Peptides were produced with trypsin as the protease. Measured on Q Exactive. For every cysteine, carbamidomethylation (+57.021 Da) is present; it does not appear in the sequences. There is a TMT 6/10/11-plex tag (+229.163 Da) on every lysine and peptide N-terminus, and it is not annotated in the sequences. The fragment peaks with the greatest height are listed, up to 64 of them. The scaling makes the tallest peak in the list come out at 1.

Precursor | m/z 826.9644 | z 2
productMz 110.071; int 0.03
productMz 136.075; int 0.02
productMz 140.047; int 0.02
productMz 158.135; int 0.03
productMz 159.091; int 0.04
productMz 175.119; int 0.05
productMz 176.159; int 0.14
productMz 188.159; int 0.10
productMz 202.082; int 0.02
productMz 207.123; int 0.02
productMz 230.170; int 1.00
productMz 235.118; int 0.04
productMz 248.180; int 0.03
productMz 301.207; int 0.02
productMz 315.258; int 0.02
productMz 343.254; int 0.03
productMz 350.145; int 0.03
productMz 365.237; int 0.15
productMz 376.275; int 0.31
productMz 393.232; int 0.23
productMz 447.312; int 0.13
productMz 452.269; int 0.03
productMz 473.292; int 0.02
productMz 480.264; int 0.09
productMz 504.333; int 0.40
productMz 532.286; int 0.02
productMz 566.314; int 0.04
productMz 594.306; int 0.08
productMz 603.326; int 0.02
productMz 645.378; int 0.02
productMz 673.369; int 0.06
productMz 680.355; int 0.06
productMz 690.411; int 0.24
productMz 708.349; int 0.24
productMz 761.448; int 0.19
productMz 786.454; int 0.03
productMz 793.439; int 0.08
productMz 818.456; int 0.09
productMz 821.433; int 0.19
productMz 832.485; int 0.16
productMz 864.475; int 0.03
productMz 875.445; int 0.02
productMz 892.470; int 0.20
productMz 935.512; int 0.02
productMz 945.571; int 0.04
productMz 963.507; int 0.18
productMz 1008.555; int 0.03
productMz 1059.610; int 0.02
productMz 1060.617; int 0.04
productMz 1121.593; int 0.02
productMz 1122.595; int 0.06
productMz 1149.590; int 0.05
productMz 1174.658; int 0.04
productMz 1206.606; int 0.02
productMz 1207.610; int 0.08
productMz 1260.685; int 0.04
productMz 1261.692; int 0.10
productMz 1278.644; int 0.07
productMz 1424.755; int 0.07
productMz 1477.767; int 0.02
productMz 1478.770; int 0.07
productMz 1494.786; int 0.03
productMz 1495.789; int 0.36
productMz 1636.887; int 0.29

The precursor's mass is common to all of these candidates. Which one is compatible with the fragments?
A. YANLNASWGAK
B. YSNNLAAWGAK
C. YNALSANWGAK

The peptide is YSNNLAAWGAK (B). Matching b and y ions: 9 for A, 19 for B and 9 for C.

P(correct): 99%
Assigned peaks: y1 376.275, y2 447.312, y3 504.333, y4 690.411, y5 761.448, y6 832.485, y7 945.571, y7++ 473.292, y8 1059.610, y10 1260.685, b1 393.232, b2 480.264, b3 594.306, b4 708.349, b5 821.433, b6 892.470, b7 963.507, b8 1149.590, b9 1206.606, b6-NH3 875.445, a1 365.237, a2 452.269, a3 566.314, a4 680.355, a5 793.439, a6 864.475, a7 935.512, a8 1121.593, int SN 202.082, imm. Y 136.075, imm. W 159.091, whole tag 230.170